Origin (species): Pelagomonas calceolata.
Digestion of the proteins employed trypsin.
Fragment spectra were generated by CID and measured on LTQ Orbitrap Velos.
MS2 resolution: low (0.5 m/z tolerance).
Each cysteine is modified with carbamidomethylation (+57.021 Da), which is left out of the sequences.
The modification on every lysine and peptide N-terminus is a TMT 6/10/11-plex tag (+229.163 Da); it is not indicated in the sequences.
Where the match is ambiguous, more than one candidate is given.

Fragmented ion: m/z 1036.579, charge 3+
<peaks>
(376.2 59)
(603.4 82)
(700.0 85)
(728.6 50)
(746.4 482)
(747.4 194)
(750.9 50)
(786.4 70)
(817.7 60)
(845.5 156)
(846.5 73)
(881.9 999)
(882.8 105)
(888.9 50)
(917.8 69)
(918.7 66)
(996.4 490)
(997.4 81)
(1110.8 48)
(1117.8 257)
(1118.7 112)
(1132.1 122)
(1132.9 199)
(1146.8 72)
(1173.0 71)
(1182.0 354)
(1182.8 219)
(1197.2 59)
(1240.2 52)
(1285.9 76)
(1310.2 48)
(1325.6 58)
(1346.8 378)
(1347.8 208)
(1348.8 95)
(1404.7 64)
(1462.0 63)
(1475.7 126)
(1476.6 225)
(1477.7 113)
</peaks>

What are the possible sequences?
ASATADVPVKTFDGGDAGTATLNLK
ID confidence: almost certain, 99%

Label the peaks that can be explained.
376.2 is y1+; 603.4 is y3+; 817.7 is y5+; 1117.8 is y9+; 1346.8 is y12+; 1132.1 is y18++; 1182.0 is y19++; 1325.6 is y22++; 746.4 is b6+; 845.5 is b7+; 700.0 is b10++; 881.9 is b13++; 996.4 is b16++; 1110.8 is b19++; 1310.2 is b23++; 747.4 is b6+ isotope; 1118.7 is y9+ isotope; 1347.8 is y12+ isotope